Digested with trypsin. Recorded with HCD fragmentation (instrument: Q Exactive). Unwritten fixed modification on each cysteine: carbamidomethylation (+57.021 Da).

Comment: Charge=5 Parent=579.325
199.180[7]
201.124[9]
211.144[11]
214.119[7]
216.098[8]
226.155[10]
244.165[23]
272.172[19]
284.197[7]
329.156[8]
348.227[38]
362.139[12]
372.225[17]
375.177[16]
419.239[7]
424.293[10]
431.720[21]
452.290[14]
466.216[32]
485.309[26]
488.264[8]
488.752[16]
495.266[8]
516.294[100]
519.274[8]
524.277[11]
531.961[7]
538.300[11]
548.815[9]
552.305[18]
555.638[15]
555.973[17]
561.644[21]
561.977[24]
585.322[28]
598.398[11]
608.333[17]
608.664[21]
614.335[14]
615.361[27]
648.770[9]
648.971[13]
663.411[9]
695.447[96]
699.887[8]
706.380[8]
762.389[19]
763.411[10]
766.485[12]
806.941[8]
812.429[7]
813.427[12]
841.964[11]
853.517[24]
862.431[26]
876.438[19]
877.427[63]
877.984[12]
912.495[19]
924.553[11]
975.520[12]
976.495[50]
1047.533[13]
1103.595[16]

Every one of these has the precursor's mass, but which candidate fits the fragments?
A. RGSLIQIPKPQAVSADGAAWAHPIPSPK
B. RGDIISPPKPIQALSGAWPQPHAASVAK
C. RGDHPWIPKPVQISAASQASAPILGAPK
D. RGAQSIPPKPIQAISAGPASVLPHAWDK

Candidate C, RGDHPWIPKPVQISAASQASAPILGAPK. Matched b and y ions stand at 3 for A, 1 for B, 19 for C and 0 for D.

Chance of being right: 0.99
Peak identities: 244.165 -> y2; 372.225 -> y4; 485.309 -> y5; 598.398 -> y6; 695.447 -> y7; 348.227 -> y7++; 766.485 -> y8; 853.517 -> y9; 924.553 -> y10; 329.156 -> b3; 466.216 -> b4; 375.177 -> b6++; 862.431 -> b7; 431.720 -> b7++; 706.380 -> b12++; 841.964 -> b15++; 561.644 -> b15+++; 585.322 -> b16+++; 614.335 -> b17+++; 226.155 -> y2-H2O; 912.495 -> b17-NH3++; 201.124 -> int IS; 211.144 -> int IP; 216.098 -> int SQ; 284.197 -> int ILG; 452.290 -> int PILGA; 561.977 -> b15+++ 13C